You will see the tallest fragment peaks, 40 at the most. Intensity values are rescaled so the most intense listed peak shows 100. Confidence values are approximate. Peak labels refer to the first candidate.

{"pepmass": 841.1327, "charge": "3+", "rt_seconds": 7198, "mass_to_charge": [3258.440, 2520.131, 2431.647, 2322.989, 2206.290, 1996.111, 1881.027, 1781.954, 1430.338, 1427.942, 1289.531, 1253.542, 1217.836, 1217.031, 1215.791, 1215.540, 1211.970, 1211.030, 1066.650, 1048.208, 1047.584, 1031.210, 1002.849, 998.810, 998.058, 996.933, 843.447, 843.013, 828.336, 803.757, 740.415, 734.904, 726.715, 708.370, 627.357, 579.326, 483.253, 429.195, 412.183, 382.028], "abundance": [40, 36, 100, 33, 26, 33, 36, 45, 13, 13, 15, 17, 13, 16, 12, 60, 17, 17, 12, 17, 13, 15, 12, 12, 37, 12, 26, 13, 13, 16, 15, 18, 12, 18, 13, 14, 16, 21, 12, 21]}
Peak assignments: 1781.954 y(17) | 1881.027 y(18) | 2206.290 y(21) | 412.183 b(5)-17
First choice: SGGNLVLVGLGSEM[+15.9949]TTVPLLHAAIR, probability 60%; or another sequence or form, probability 40%
Measured neutral mass: 2520.376 Da

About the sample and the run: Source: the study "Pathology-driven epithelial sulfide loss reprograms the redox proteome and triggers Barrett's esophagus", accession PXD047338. Source species: Homo sapiens. Recorded for this sample: material: esophageal biopsy. Proteins were proteolysed with trypsin. The spectra were recorded on timsTOF Pro 2.